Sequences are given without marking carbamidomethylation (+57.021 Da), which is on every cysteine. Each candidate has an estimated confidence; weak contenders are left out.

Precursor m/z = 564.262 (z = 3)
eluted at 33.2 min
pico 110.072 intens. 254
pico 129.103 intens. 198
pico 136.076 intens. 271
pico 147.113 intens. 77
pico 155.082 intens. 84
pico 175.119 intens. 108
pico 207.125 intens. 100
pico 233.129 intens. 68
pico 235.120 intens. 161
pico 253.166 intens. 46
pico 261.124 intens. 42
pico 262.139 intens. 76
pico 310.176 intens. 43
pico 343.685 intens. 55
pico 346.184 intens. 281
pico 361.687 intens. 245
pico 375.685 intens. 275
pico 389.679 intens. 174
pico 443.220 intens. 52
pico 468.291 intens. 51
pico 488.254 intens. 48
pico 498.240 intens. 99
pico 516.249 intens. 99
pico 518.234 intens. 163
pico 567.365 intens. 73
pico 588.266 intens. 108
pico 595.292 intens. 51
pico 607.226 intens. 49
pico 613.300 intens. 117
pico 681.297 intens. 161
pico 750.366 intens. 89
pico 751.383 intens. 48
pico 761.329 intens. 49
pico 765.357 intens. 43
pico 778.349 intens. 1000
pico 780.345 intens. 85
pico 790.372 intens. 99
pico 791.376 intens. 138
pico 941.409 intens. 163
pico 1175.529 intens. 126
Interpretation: PGM[Oxidation]TLPHYPYGDGNR 99%
Elemental formula: C74H107N21O23S | Intensity explained: 75% | Bonds covered: 9 of 14 | Residues whose order the peaks leave open: P1-G2, M3-L5, G11-D12, G13-N14
Peak assignments: Imm-H at 110.07; Imm-Y at 136.08; b2 at 155.08; y1 at 175.12; internal PH-CO at 207.13; internal YP-CO at 233.13; internal PH at 235.12; internal YP at 261.12; y3 at 346.18; b7 2+ at 375.69; y7 2+ at 389.68; a5 at 488.25; b5-H2O at 498.24; b5 at 516.25; y5 at 518.23; y10 2+ at 588.27; b6-H2O at 595.29; b6 at 613.30; y6 at 681.30; b7 at 750.37; y7-NH3 at 761.33; y7 at 778.35; y8 at 941.41; y10 at 1175.53

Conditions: organism=Homo sapiens. Dissociation method: HCD.